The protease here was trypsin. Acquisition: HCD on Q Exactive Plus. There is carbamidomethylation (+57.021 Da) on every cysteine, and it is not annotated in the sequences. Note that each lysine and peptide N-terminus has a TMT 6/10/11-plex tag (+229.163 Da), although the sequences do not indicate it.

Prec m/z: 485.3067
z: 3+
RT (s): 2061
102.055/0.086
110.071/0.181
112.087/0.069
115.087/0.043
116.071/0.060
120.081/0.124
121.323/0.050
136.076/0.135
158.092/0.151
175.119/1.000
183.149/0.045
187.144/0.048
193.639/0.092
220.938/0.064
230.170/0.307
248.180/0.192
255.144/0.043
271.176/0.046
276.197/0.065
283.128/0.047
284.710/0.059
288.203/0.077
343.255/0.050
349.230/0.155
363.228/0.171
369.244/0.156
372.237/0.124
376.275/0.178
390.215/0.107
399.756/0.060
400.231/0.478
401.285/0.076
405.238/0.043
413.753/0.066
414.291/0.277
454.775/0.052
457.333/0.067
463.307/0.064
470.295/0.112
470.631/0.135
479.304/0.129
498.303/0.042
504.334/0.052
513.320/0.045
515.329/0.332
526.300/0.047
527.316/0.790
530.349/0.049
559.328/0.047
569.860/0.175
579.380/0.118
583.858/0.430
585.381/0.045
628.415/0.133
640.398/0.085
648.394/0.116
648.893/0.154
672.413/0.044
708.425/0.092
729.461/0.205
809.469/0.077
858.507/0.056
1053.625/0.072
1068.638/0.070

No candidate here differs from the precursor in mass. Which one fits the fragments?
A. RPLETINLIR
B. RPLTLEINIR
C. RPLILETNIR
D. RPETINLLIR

Candidate A: RPLETINLIR.

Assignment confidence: 99%
Peak identities:
175.119	y1
288.203	y2
401.285	y3
515.329	y4
628.415	y5
729.461	y6
858.507	y7
1068.638	y9
193.639	b1^2
363.228	b4^2
413.753	b5^2
470.295	b6^2
1053.625	b7
527.316	b7^2
583.858	b8^2
640.398	b9^2
158.092	y1-NH3
271.176	y2-NH3
498.303	y4-NH3
579.380	b3-NH3
708.425	b4-NH3
809.469	b5-NH3
405.238	b5-NH3^2
479.304	parent-H2O^3
102.055	imm(E)
112.087	imm(R-NH3)
230.170	tag ion